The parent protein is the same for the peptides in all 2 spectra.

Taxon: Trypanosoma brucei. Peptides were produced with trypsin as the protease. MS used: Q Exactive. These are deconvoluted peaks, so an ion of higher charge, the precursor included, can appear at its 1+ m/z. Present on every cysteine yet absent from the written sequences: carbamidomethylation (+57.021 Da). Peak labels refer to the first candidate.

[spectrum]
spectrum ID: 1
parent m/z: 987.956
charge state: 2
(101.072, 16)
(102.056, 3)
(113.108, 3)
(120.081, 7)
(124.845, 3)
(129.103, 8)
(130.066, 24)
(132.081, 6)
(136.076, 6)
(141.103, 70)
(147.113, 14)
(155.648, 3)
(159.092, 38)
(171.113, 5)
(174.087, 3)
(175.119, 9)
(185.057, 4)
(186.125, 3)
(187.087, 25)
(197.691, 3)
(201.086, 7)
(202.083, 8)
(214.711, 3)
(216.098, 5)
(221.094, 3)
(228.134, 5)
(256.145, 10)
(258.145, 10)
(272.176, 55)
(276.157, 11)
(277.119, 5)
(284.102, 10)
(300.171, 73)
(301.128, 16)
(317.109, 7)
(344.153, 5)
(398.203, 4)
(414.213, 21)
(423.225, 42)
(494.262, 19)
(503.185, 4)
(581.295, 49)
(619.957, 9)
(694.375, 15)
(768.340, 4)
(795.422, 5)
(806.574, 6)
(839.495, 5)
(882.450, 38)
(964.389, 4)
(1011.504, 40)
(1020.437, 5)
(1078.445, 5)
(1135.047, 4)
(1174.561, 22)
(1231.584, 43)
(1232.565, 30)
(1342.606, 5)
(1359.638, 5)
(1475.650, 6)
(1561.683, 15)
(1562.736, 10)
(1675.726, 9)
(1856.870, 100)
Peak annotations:
mz,ion
147.113,y1
276.157,y2
423.225,y3
494.262,y4
581.295,y5
694.375,y6
795.422,y7
882.450,y8
1011.504,y9
1174.561,y10
1231.584,y11
1359.638,y12
1561.683,y14
1675.726,y15
300.171,b2
414.213,b3
129.103,y1-H2O
258.145,y2-H2O
1342.606,y12-NH3
272.176,a2
174.087,internal NS-CO
202.083,internal NS
221.094,internal GY
277.119,internal FE
301.128,internal WN
317.109,internal NSD
503.185,internal WNSD
101.072,immonium Q
102.056,immonium E
120.081,immonium F
136.076,immonium Y
159.092,immonium W
Top hit: LWNSDQGYESTLSAFEK 0.99

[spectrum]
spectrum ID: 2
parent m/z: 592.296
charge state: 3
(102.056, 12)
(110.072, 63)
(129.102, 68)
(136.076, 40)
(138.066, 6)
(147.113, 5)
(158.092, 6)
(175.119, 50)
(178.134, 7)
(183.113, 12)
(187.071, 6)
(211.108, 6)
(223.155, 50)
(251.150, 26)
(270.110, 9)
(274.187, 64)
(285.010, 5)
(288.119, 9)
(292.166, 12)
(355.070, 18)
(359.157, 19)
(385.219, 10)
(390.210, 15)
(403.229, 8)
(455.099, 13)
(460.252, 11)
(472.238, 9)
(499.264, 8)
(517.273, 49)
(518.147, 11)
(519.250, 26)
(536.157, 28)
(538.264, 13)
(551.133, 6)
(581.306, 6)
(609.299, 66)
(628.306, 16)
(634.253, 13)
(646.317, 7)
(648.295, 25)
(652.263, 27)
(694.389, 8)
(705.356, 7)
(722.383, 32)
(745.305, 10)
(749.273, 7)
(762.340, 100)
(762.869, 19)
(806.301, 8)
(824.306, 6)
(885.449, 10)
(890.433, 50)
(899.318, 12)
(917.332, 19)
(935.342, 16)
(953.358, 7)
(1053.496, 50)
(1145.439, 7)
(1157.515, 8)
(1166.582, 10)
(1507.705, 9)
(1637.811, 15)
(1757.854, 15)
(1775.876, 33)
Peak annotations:
mz,ion
175.119,y1
390.210,y4
519.250,y5
648.295,y6
762.340,y7
890.433,y8
1053.496,y9
1166.582,y10
705.356,y13^2
762.869,y14^2
1637.811,y15
251.150,b2
538.264,b5
609.299,b6
722.383,b7
885.449,b8
158.092,y1-NH3
745.305,y7-NH3
646.317,y12-NH3^2
1507.705,y14-NH3
223.155,a2
581.306,a6
694.389,a7
270.110,internal DTA-H2O
288.119,internal DTA
292.166,internal YK
359.157,internal DTAA
102.056,immonium E
110.072,immonium H
136.076,immonium Y
Top hit: HIDTAAIYKNEESAGR 0.99

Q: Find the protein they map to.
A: 9,11-endoperoxide prostaglandin H2 reductase (Q9GV41).

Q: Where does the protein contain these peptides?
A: HIDTAAIYKNEESAGR (45-60), LWNSDQGYESTLSAFEK (78-94).

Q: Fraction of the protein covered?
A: The covered part amounts to 33 of 276 residues (12%).